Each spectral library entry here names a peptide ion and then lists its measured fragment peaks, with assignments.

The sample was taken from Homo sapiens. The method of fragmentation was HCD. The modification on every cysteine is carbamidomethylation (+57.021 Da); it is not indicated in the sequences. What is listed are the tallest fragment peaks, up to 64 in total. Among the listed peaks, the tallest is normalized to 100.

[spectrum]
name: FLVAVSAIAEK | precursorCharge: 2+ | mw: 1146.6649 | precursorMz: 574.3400
Peak m/z;INTENSITY;assignment
233.167;100.0;a2
887.529;95.3;y9
261.161;88.6;b2
788.454;85.7;y8
120.082;55.4;Imm-F
618.348;37.2;y6
717.421;35.6;y7
347.195;23.3;y3
469.049;20.3;
360.230;17.5;b3
171.114;8.2;int. VA
487.060;7.3;
442.270;6.6;y4-H2O
764.061;6.3;
431.269;6.3;b4
371.002;6.1;
460.282;5.6;y4
454.976;5.4;
329.185;5.4;y3-H2O
1000.588;5.0;
720.962;4.9;
545.633;4.8;
549.297;4.7;
129.103;4.7;y1-H2O
485.315;4.5;
258.147;4.4;y2-H2O
533.905;4.2;
301.136;4.1;
284.197;3.7;int. LVA
120.088;3.6;
255.839;3.5;
190.055;3.3;
146.372;3.2;
206.267;3.2;
164.485;3.1;
241.117;3.1;
142.738;2.8;
147.115;2.6;y1
126.056;2.2;
Confidence: very high, 99%

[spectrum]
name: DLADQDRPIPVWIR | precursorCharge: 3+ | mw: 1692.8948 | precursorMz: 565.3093
Peak m/z;INTENSITY;assignment
201.124;100.0;a2
269.108;62.8;
733.904;42.7;y12 2+ isotope
733.403;39.4;y12 2+
670.406;33.2;y5
229.119;31.8;b2
713.915;31.5;
252.082;17.3;
169.134;16.3;
644.263;15.0;
607.875;14.0;
773.310;13.5;
384.110;12.9;
217.138;11.9;
698.384;11.7;y11 2+ isotope
312.156;10.5;
697.881;10.1;y11 2+
497.195;9.6;
175.120;8.5;y1
474.286;8.5;y3
286.141;8.5;
147.113;8.2;
183.114;7.9;
166.062;7.8;
469.195;7.7;
129.103;7.4;
120.082;7.0;
340.152;6.5;
880.534;6.4;y7
241.112;6.3;
640.366;6.0;y10 2+
110.072;6.0;
1024.511;5.5;b9
134.994;5.3;
143.119;5.0;
243.135;5.0;
221.104;4.8;
136.076;4.4;
141.103;4.4;
246.183;4.2;
807.374;4.2;
213.087;4.2;
197.130;4.1;
509.187;3.9;
755.299;3.7;
796.396;3.6;
335.707;3.5;y5 2+
573.352;3.4;y4
300.156;3.4;b3
130.086;3.3;
594.271;3.3;
978.464;3.2;
245.133;3.1;
138.092;3.1;
245.078;3.0;
196.091;2.9;
814.368;2.9;b7
586.263;2.9;
518.825;2.9;y8 2+
227.067;2.9;
616.268;2.3;
302.155;1.8;
148.088;1.8;
288.204;1.7;y2
Confidence: very high, 99%

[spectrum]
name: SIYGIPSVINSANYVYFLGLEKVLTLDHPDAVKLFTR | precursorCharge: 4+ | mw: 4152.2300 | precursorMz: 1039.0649
Peak m/z;INTENSITY;assignment
421.208;100.0;b4
1207.667;69.9;y32 3+ isotope
403.197;63.7;b4-H2O
1183.657;56.2;y10
1046.597;50.8;y9
284.160;49.1;int. PSV
173.128;46.7;a2
136.076;45.3;Imm-Y
266.150;36.6;int. PSV-H2O
1288.223;36.4;y22 2+
506.297;35.3;a5
201.123;32.9;b2
185.092;25.6;int. PS
362.171;24.8;
167.081;23.4;int. PS-H2O
221.092;23.2;int. YG
834.518;22.8;y7
1076.609;22.6;y19 2+
1512.328;21.5;
1337.754;21.4;y23 2+
1612.372;19.3;y28 2+
369.250;19.3;
1207.331;18.2;y32 3+
346.176;18.0;b3-H2O
1476.312;18.0;y25 2+
906.245;17.7;
306.181;17.7;
397.244;17.3;int. IPSV
1298.687;16.8;y11
1206.697;16.3;y21 2+
393.212;15.9;a4
364.186;15.8;b3
269.186;15.5;
1113.605;15.3;b11-H2O
592.334;14.9;y10 2+
516.282;14.6;b5-H2O
534.291;14.5;b5
1625.896;13.8;y14
1201.657;13.6;
1133.153;13.2;y20 2+
1555.348;13.0;y27 2+
241.191;12.9;
1511.852;12.3;
240.134;12.2;int. EK-H2O
905.995;11.7;
511.289;11.2;int. PSVIN
1419.284;11.1;y24 2+
946.463;10.8;
334.176;10.7;int. IYG
358.175;10.1;
258.145;9.4;int. EK
488.288;9.4;
1076.259;9.4;
1411.770;9.0;y12
494.262;8.9;
1075.252;8.8;y28 3+
783.398;8.5;
1113.298;8.4;
1045.537;7.9;
157.097;7.8;int. PS-CO
929.441;7.6;
664.414;7.3;y5
308.124;7.2;
563.284;7.2;
Confidence: very high, 99%

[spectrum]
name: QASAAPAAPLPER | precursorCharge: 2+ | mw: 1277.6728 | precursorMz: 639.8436
Peak m/z;INTENSITY;assignment
850.477;100.0;y8
630.837;25.4;precursor-H2O 2+
1079.581;24.4;y11
611.350;20.3;y5
341.145;15.7;b4-NH3
921.515;14.4;y9
591.810;14.3;
879.422;12.2;
340.161;10.5;b4-H2O
200.103;10.0;b2
992.549;9.9;y10
411.197;9.7;b5-H2O
235.118;8.1;
649.311;8.1;
323.136;8.1;
377.202;8.1;
401.215;7.7;y3
520.272;7.6;
412.184;7.3;b5-NH3
240.134;7.0;int. AAP
295.139;7.0;
682.402;6.5;
110.071;4.5;
593.229;4.4;
172.108;4.2;a2
780.354;4.1;
753.421;4.1;y7
516.241;3.9;
850.316;3.8;
287.136;3.8;b3
129.102;3.7;
1150.618;3.7;y12
313.151;3.7;
384.187;3.7;y3-NH3
169.097;3.6;int. AP
147.113;3.6;
935.477;3.5;
773.343;3.5;
154.097;3.4;
621.217;3.4;
429.209;3.3;b5
155.081;3.3;
182.093;3.3;b2-H2O
269.122;3.1;b3-H2O
270.107;3.1;b3-NH3
510.189;3.1;
464.956;3.0;
822.403;3.0;
175.119;2.9;y1
212.102;2.9;int. ASA-H2O
761.360;2.7;
425.746;2.7;y8 2+
681.815;2.6;
527.286;2.6;
244.166;2.5;
599.294;2.5;
535.464;2.3;
608.288;2.3;
785.711;2.3;
136.075;2.2;
271.141;2.2;
252.097;2.2;
358.173;2.1;b4
230.113;2.1;int. ASA
Confidence: very high, 99%